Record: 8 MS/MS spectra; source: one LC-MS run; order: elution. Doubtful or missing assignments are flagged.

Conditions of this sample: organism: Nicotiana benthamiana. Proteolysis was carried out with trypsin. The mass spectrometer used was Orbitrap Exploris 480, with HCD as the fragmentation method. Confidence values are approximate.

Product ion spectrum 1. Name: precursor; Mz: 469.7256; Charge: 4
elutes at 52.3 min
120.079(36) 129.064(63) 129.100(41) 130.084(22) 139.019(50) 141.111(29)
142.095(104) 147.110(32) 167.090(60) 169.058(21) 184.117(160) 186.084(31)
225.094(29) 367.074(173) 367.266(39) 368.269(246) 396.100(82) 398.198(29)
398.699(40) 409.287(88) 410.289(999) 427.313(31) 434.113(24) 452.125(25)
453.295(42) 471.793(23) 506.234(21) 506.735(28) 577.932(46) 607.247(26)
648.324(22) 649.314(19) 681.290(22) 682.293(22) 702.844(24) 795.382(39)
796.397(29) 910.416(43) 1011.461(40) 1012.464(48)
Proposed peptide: AGQESHAAITDFDRTEK [high, 90%]
PTMs: none
Theoretical neutral mass: 1874.8759 Da
Matched intensity: 16%
Ion assignments:
imm(F): 120.079
b2: 129.064
y1-H2O: 129.100
y1-NH3: 130.084
y1: 147.110
y6^2: 398.198
y8^2: 506.234
y5: 648.324
b7: 681.290
y6: 795.382
y7: 910.416
y8: 1011.461
y8 13C: 1012.464

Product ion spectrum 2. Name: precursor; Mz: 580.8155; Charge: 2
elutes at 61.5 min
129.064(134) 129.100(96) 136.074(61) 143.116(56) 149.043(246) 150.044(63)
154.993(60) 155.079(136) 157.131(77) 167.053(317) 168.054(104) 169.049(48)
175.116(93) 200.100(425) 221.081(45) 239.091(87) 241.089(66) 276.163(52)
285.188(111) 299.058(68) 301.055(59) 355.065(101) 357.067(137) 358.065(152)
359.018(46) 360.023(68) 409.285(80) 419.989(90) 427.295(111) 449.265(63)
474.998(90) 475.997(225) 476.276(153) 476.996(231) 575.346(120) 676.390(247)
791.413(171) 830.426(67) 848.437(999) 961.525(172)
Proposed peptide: AGALGDTVTVTR [very high, 99%]
PTMs: none
Theoretical neutral mass: 1159.6197 Da
Matched intensity: 46%
Ion assignments:
b2: 129.064
y1: 175.116
b3: 200.100
y2: 276.163
y4: 476.276
y5: 575.346
y6: 676.390
y7: 791.413
y8-H2O: 830.426
y8: 848.437
y9: 961.525

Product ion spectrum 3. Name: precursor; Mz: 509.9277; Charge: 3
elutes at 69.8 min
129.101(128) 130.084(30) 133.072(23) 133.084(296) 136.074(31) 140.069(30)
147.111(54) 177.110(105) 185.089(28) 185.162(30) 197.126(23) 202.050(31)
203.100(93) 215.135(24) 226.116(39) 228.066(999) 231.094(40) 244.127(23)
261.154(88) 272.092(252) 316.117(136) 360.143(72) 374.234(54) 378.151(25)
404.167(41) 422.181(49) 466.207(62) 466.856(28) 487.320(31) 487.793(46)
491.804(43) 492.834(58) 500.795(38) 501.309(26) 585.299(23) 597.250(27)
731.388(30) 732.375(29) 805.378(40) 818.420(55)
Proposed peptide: TEQHTLSDELLNK [very high, 99%]
PTMs: none
Theoretical neutral mass: 1526.7577 Da
Matched intensity: 19%
Ion assignments:
y1-H2O: 129.101
y1-NH3: 130.084
y1: 147.111
a2: 203.100
b2: 231.094
y2-NH3: 244.127
y2: 261.154
y3: 374.234
y4: 487.320
y6: 731.388
y7: 818.420

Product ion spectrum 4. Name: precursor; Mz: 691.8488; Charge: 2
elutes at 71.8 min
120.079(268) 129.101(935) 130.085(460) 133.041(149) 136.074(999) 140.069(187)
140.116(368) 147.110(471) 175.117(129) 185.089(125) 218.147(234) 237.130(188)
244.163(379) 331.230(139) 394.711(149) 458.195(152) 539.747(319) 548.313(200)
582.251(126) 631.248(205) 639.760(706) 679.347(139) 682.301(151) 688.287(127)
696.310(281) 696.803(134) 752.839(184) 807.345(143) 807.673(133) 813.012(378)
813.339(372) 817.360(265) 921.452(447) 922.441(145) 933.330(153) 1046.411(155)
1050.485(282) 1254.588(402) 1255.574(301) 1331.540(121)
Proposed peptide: KGFEGGQMPLYR [very high, 99%]
PTMs: none
Theoretical neutral mass: 1381.6813 Da
Matched intensity: 29%
Ion assignments:
imm(F): 120.079
imm(Y): 136.074
y1: 175.117
b9-NH3^2: 458.195
y4: 548.313
y5: 679.347
b8-H2O: 817.360
y8: 921.452
y9: 1050.485
y11: 1254.588

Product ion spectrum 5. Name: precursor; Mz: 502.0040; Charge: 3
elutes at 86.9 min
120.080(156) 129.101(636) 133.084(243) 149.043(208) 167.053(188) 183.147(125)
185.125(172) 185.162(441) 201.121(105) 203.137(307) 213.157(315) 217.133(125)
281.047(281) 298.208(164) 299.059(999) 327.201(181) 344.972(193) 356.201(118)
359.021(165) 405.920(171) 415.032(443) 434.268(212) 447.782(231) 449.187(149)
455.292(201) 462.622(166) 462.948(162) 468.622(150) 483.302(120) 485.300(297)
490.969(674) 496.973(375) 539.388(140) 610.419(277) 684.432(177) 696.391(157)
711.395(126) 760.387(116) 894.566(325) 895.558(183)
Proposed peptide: KLLAIAPIAKPLAGK [low, 45%]; or KLLALAPIAKPLAGK [low, 45%]
Ion assignments, assuming the first:
y1-H2O: 129.101
y9^2: 447.782
y10^2: 483.302
y5: 485.300
b5: 539.388
b6: 610.419
y7: 684.432
y9: 894.566

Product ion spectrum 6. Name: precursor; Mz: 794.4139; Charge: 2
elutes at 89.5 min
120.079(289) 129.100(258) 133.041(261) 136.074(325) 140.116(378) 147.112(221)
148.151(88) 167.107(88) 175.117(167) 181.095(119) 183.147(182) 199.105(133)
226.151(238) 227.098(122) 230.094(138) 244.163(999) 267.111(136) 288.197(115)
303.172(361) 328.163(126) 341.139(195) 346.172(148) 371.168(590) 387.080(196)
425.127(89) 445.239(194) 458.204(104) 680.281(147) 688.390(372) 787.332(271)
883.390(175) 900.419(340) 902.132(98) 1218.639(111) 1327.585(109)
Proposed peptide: C(+57.02)PISSQNIPTFVPK [high, 90%]
PTMs: carbamidomethylation on C1
Theoretical neutral mass: 1586.8127 Da
Matched intensity: 63%
Ion assignments:
imm(F): 120.079
y1-H2O: 129.100
a1: 133.041
y1: 147.112
int. PT-H2O: 181.095
int. PT: 199.105
y2-H2O: 226.151
a2: 230.094
y2: 244.163
int. PTF-H2O: 328.163
int. PTF: 346.172
b3: 371.168
int. PTFV: 445.239
b4: 458.204
y6: 688.390
b7: 787.332
b8-NH3: 883.390
b8: 900.419

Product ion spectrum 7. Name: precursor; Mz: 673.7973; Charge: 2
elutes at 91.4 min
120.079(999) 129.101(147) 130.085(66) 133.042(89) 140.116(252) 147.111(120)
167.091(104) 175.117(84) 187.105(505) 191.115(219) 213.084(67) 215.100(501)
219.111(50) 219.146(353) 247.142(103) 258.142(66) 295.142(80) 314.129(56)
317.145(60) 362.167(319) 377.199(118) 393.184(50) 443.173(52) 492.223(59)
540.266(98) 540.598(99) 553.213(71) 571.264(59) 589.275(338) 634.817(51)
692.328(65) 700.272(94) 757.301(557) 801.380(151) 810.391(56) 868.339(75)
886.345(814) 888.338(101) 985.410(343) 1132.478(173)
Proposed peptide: DVFVEGFC(+57.02)MSR [very high, 99%]
PTMs: carbamidomethylation on C8
Theoretical neutral mass: 1345.5795 Da
Matched intensity: 66%
Ion assignments:
imm(F): 120.079
imm(C(cam)): 133.042
y1: 175.117
a2: 187.105
b2: 215.100
int. VF-CO: 219.146
int. VF: 247.142
b3: 362.167
y3: 393.184
y4: 553.213
y6: 757.301
y7-H2O: 868.339
y7: 886.345
y8: 985.410
y9: 1132.478

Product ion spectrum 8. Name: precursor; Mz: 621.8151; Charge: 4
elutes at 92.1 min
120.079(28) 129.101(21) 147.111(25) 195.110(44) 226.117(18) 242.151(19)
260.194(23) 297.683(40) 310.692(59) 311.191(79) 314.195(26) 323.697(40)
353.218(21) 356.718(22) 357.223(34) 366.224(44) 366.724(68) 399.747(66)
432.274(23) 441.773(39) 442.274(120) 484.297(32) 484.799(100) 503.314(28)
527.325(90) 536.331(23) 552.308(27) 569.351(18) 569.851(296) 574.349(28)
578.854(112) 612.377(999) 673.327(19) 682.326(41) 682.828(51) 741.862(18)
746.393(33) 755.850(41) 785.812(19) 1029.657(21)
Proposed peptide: LSLHTPVSFEHDFVEGDAATALK [high, 90%]
PTMs: none
Theoretical neutral mass: 2483.2333 Da
Matched intensity: 14%
Ion assignments:
imm(F): 120.079
y1-H2O: 129.101
y1: 147.111
y2: 260.194
y4: 432.274
y5: 503.314
b5: 552.308
y6: 574.349
b12-H2O^2: 673.327
b12^2: 682.326
b12^2 13C: 682.828
y8: 746.393
b13^2: 755.850